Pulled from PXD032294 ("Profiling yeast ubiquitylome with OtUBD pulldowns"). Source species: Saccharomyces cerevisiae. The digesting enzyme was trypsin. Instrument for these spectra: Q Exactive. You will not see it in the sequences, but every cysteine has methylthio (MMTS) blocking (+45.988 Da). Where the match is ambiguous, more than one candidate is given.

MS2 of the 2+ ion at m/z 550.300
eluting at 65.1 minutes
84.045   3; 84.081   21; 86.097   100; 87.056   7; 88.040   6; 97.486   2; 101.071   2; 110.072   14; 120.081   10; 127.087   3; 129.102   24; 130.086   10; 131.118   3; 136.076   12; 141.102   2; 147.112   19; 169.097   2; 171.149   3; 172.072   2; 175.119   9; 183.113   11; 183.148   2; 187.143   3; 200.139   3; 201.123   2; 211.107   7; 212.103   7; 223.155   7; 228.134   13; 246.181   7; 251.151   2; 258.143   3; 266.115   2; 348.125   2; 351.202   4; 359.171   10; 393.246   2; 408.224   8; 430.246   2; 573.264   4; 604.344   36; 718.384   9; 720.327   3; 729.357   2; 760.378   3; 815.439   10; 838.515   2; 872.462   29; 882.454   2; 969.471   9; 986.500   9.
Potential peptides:
1) INGPNPNFVK: 0.99
Modifications: none
Theoretical neutral mass: 1098.5822 Da
Bond coverage: 8 of 9
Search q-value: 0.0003
Measured neutral mass: 1098.585 Da
Stretches of unproven order: P6-N7
Ion assignments: [(84.081, "imm(K-NH3)"), (86.097, "imm(L/I)"), (87.056, "imm(N)"), (120.081, "imm(F)"), (129.102, "y1-H2O"), (130.086, "y1-NH3"), (147.112, "y1"), (172.072, "int NG"), (200.139, "a2"), (211.107, "b2-NH3"), (212.103, "int PN"), (228.134, "b2"), (246.181, "y2"), (359.171, "int PNF"), (393.246, "y3"), (408.224, "y7++"), (604.344, "y5"), (718.384, "y6"), (815.439, "y7"), (872.462, "y8"), (969.471, "y9-NH3"), (986.500, "y9")]